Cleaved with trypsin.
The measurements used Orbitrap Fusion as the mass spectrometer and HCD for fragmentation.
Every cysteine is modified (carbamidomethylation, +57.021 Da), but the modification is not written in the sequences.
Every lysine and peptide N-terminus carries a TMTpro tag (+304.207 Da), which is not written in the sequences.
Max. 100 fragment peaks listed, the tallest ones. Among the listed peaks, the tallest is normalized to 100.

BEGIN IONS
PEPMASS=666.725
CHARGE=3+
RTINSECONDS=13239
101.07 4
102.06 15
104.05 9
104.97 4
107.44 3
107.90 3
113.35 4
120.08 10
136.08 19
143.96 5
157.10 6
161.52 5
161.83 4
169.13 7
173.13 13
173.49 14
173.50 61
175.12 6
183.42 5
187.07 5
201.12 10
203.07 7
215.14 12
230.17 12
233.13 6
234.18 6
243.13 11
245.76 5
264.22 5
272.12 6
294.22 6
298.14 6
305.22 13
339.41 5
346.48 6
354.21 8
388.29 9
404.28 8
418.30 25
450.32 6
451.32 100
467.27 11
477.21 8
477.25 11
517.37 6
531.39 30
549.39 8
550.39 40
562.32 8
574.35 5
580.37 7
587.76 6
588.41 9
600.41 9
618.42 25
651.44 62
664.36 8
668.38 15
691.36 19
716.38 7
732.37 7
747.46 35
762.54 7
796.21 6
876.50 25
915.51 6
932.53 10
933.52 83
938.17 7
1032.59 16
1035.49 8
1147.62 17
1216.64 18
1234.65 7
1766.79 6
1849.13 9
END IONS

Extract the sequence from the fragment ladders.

The precursor is at m/z 666.725, its charge is 3+, and its neutral mass is 1997.153 Da.

The y-ion series, read from the C-terminus, with a start of 19.018 (water plus a proton):
y1 451.32: +432.30 = K(+304.21)
y2 550.39: +99.07 = V
y3 651.44: +101.05 = T
Final y -> MH+: 1346.72 = a stretch of undetermined residues

b ions read from the N-terminal end; the starting point is a proton (1.007):
b1 418.30: +417.29 = L/I with the terminal +304.21
b2 531.39: +113.09 = L/I
b3 618.42: +87.03 = S
b4 747.46: +129.04 = E
b5 876.50: +129.04 = E
b6 933.52: +57.02 = G
b7 1032.59: +99.07 = V
b8 1147.62: +115.03 = D
b9 1234.65: +87.03 = S

Across the two ladders, b 1234.65 to the complement of y 651.44: 113.08 = L/I

LISEEGVDSLTVK is the matched peptide, and its calculated mass is 1997.154 Da. Telling L from I takes more than these masses.

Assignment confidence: 0.99
Identified fragments: 102.06: imm. E, 157.10: internal GV, 173.13: internal IS-CO, 187.07: internal EG, 201.12: internal IS, 203.07: internal DS, 215.14: internal LT, 272.12: internal GVD, 305.22: cleaved tag, 418.30: b1, 451.32: y1, 531.39: b2, 550.39: y2, 600.41: b3-H2O, 618.42: b3, 651.44: y3, 747.46: b4, 876.50: b5, 915.51: b6-H2O, 933.52: b6, 1032.59: b7, 1147.62: b8, 1216.64: b9-H2O, 1234.65: b9